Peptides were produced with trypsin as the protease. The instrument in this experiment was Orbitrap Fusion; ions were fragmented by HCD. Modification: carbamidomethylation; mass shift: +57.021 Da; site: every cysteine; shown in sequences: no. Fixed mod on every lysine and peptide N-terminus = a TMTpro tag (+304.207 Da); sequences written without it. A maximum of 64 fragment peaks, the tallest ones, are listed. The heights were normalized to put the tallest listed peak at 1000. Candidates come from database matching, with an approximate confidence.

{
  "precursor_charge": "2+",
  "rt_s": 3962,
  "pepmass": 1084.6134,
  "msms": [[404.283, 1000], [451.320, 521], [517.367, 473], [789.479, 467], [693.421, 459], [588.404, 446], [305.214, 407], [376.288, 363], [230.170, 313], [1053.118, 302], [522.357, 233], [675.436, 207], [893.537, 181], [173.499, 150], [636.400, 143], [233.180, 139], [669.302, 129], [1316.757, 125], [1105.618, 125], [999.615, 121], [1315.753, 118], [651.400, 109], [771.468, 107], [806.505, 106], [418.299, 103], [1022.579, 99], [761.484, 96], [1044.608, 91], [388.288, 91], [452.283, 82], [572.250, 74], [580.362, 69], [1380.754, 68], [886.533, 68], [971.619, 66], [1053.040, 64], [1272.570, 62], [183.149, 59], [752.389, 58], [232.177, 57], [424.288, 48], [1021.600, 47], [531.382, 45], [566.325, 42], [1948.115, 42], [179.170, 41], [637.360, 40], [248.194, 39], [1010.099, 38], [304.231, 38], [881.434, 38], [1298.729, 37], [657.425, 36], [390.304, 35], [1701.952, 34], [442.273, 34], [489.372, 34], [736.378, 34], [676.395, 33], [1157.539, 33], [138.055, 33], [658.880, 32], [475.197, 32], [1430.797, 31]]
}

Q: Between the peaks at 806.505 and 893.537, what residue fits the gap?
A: Gap of 87.032 observed, consistent with residue mass 87.032 for serine (S).

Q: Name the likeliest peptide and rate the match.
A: VLASNPIM[+15.9949]ESIGNAK, probability 99%

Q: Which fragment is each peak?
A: 404.283 b1; 451.320 y1; 517.367 b2; 789.479 b5; 693.421 y4; 588.404 b3; 305.214 cleaved tag; 376.288 a1; 522.357 y2; 675.436 b4; 893.537 y6; 636.400 y3; 1316.757 y10-CH4SO isotope; 1105.618 y8-CH4SO; 999.615 b7; 1315.753 y10-CH4SO; 771.468 b5-H2O; 806.505 y5; 1022.579 y7; 761.484 a5; 886.533 b6; 971.619 a7; 1298.729 b10-CH4SO; 657.425 b4-H2O; 489.372 a2; 676.395 y4-NH3

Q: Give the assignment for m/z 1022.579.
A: Peak m/z 1022.579 -> y7: the last 7 residues (ESIGNAK), charge 1+.

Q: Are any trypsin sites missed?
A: It has none.

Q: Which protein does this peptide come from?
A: Unconventional myosin-Va (Myo5a, Q9QYF3), residues 196 to 210.

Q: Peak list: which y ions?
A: y1, y2, y3, y4, y5, y6 and y7.